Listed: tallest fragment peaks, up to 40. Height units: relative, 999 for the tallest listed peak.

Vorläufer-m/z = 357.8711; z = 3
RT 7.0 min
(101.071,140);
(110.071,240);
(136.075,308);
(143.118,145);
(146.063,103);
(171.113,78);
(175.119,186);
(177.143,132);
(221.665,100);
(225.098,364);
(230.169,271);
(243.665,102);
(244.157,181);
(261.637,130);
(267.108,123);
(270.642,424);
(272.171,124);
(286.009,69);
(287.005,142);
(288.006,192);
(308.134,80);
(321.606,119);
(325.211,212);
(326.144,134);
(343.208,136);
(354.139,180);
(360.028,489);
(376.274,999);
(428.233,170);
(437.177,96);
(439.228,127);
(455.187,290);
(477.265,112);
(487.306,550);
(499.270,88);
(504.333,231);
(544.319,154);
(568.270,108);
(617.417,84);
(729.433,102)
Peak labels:
  101.071 Q immonium
  110.071 H immonium
  225.098 internal SH
  230.169 intact tag
  244.157 y2-17^2
  267.108 internal HE
  308.134 b3-18
  326.144 b3
  354.139 internal SHE
  376.274 y1
  437.177 b4-18
  455.187 b4
  477.265 y6-17^2
  487.306 y2-17
  504.333 y2
  568.270 b5
  617.417 y3
  729.433 y4-17
Peptide matches:
* TSHEIQK(tmt) (confident, 98%)
Modifications: a TMT 6/10/11-plex tag on K7 | Molecular formula: C43[13C]4H79N12[15N]O15 | Mass error: -0.8 ppm | Share of listed intensity explained: 53% | Backbone bonds with an ion: 4 of 6 | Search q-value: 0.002 | Source protein: Pyruvate:ferredoxin oxidoreductase (nifJ, A0ABX6NC80) | Organism: Oceanidesulfovibrio marinus | Observed mass: 1070.591 Da | Order not fixed by the main ion series: T1-H3

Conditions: The sample material stems from Oceanidesulfovibrio marinus. Experimental condition: run type: fraction series; strain: CS1; material: cells. Enzymatic digestion was performed using trypsin. Tandem mass spectra were obtained on Q Exactive Plus by means of HCD fragmentation.